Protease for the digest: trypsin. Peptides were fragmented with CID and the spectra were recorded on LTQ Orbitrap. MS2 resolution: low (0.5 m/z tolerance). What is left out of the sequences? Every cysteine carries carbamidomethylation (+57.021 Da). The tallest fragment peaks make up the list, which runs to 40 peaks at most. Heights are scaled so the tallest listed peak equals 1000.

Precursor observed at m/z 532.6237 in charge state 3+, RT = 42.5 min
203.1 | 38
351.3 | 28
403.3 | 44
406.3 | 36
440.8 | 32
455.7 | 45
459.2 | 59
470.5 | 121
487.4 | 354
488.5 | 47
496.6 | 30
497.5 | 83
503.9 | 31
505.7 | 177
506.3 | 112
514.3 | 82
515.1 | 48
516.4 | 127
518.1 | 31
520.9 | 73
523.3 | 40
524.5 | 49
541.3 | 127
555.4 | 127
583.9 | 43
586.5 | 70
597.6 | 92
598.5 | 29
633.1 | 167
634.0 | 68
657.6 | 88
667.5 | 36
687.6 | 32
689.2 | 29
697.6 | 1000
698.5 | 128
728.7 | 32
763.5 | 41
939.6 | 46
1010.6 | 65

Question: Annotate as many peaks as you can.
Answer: 487.4 is y5 | 586.5 is y6 | 657.6 is y7 | 728.7 is y8 | 497.5 is y11^2 | 597.6 is y13^2 | 633.1 is y14^2 | 697.6 is y15^2 | 203.1 is b2 | 403.3 is b4 | 516.4 is b5 | 406.3 is b8^2 | 939.6 is b10 | 1010.6 is b11 | 505.7 is b11^2 | 555.4 is b12^2 | 583.9 is b13^2 | 470.5 is b10^2 or y5-NH3 | 488.5 is y5 M+1

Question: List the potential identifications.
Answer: AMEAISHAGAAVGILGK
Probability: 99%
Alternative assignments: nothing close

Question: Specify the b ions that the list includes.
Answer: b2, b4, b5, b8, b10, b11, b12 and b13.

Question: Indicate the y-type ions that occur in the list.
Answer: y5, y6, y7, y8, y11, y13, y14 and y15.

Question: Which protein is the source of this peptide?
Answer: Proteasome subunit alpha type (ACA1_170940, L8HH61), residues 24 to 40.

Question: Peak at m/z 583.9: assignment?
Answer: Ion: b13^2. m/z: 583.9. Corresponds to the first 13 residues (AMEAISHAGAAVG), charge 2+.